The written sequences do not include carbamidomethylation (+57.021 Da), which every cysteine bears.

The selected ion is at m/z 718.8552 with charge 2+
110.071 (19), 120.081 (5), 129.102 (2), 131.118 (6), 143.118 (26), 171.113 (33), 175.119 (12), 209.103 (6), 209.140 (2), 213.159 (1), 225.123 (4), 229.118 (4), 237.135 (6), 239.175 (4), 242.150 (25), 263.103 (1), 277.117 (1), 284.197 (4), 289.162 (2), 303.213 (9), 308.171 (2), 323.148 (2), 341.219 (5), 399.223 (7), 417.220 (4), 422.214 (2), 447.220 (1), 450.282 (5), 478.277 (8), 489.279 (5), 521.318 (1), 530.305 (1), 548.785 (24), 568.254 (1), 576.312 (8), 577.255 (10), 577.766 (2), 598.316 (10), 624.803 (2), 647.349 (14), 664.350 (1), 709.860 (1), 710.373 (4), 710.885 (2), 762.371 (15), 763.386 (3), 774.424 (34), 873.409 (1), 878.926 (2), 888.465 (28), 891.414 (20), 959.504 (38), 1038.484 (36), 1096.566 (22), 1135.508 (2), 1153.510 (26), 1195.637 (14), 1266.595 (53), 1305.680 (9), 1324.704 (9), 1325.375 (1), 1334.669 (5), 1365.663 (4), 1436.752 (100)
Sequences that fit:
1. AVLDFEDASGEKR, 99%
Mods: none; Molecular formula: C61H97N17O23; Monoisotopic mass: 1435.6943 Da; Explained intensity: 42%; Backbone bonds with an ion: 11 of 12; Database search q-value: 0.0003; Source protein: Major vault protein (NEMVEDRAFT_v1g190506, A7SJL4); Observed mass: 1435.696 Da; Order not shown by the fragments: G10-E11
Explained peaks:
* 120.081 = immonium F
* 143.118 = a2
* 171.113 = b2
* 175.119 = y1
* 213.159 = int VL
* 229.118 = int LD
* 263.103 = int DF
* 277.117 = int FE
* 284.197 = b3
* 303.213 = y2
* 399.223 = b4
* 489.279 = y4
* 568.254 = y10-H2O²⁺
* 576.312 = y5
* 577.255 = y10²⁺
* 624.803 = y11-H2O²⁺
* 647.349 = y6
* 762.371 = y7
* 873.409 = y8-H2O
* 891.414 = y8
* 1038.484 = y9
* 1135.508 = y10-H2O
* 1153.510 = y10
* 1266.595 = y11
* 1365.663 = y12

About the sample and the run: The specimen is from Nematostella vectensis. The peptides come from proteins digested with trypsin. What were the spectra measured on? Q Exactive. Processing: isotope clusters collapsed and converted to charge 1; other peaks left as measured.